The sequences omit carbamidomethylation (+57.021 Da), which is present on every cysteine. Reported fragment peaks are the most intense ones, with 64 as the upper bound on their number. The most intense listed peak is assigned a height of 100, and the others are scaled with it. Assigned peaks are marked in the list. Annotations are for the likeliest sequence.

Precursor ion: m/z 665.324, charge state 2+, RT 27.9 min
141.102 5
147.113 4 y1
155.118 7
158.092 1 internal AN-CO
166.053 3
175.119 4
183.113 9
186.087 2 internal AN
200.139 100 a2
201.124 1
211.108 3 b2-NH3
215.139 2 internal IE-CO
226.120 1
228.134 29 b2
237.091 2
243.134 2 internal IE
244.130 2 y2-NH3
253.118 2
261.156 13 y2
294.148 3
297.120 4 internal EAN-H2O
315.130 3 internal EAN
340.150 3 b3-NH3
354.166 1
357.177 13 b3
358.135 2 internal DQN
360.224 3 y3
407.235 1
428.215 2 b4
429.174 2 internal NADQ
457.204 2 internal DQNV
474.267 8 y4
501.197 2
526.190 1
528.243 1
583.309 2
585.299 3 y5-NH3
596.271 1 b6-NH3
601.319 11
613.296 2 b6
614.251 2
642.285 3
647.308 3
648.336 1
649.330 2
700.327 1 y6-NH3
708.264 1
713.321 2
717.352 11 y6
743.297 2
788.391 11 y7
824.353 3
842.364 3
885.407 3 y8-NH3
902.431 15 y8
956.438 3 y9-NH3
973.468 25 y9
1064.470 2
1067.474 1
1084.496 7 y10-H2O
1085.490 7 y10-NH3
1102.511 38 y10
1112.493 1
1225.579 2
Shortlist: {"NIEANADQNVNK": "99%"}
Mods: none
Chemical formula: C53H88N18O22
Theoretical neutral mass: 1328.6321 Da
Intensity explained: 79%
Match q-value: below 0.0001
Measured neutral mass: 1328.633 Da

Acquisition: Organism(s): Entamoeba histolytica HM-1:IMSS. Recorded for this sample: strain: HM-1:IMSS; material: trophozoites; genotype: empty vector (pEhEx-HA mock); treatment: DSP crosslinking; medium: BIS medium; extract: anti-HA co-immunoprecipitation eluate. Protein digestion was performed with trypsin. Source instrument: Orbitrap Fusion Lumos.